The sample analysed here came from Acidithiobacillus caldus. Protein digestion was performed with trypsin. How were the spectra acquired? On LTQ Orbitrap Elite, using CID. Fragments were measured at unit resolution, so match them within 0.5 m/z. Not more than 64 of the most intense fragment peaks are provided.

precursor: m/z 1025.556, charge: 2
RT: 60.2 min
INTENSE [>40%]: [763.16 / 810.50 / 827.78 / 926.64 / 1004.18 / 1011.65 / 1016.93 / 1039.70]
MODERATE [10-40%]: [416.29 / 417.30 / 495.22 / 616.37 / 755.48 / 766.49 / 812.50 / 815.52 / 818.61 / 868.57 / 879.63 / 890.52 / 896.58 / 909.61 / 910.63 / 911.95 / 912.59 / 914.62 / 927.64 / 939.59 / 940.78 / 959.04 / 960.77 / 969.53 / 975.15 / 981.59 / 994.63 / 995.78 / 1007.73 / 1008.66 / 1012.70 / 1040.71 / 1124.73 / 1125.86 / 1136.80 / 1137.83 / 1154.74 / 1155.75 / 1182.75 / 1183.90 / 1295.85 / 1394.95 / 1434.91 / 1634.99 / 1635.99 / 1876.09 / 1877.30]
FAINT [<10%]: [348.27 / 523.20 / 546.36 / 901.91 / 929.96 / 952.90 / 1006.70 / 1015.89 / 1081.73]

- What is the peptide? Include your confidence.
  LGPEEITRDIPNVAEGALR [0.99]

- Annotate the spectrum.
  416.29 [y4], 616.37 [y6], 763.16 [y14++], 812.50 [y8-NH3], 827.78 [y15++], 868.57 [a8], 879.63 [b8-NH3], 896.58 [b8], 909.61 [y9-NH3], 926.64 [y9], 927.64 [y9 13C], 940.78 [y17++], 994.63 [b9-NH3], 1011.65 [b9], 1012.70 [b9 13C], 1016.93 [parent-H2O++], 1039.70 [y10], 1040.71 [y10 13C], 1124.73 [b10], 1125.86 [b10 13C], 1136.80 [y11-H2O], 1137.83 [y11-H2O 13C], 1154.74 [y11], 1155.75 [y11 13C], 1394.95 [y13-NH3], 1434.91 [b13], 1634.99 [b15], 1876.09 [b18]

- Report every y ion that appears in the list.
  y4, y6, y9, y10, y11, y14, y15 and y17.

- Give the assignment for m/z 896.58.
  You are looking at b8 at m/z 896.58, which corresponds to the first 8 residues (LGPEEITR), charge 1+.

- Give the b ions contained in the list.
  b8, b9, b10, b13, b15 and b18.

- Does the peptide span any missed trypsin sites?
  The count is 1, after R8.